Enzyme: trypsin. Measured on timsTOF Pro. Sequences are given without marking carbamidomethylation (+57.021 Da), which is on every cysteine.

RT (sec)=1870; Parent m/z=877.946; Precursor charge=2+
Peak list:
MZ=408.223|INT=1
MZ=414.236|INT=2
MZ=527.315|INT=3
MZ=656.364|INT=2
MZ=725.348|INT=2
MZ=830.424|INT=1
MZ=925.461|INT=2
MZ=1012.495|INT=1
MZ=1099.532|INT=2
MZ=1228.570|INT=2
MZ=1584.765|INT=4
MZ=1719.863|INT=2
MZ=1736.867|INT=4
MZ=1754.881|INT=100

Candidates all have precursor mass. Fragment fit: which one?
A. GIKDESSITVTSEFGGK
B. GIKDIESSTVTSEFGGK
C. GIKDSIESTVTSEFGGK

GIKDIESSTVTSEFGGK, candidate B. Totals of matched b and y ions: 6 for A, 11 for B and 7 for C.

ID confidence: 0.99
Interpreted peaks:
y4 408.223
b4 414.236
b5 527.315
b6 656.364
y7 725.348
b8 830.424
y9 925.461
y10 1012.495
y11 1099.532
y12 1228.570
y15 1584.765
parent 1754.881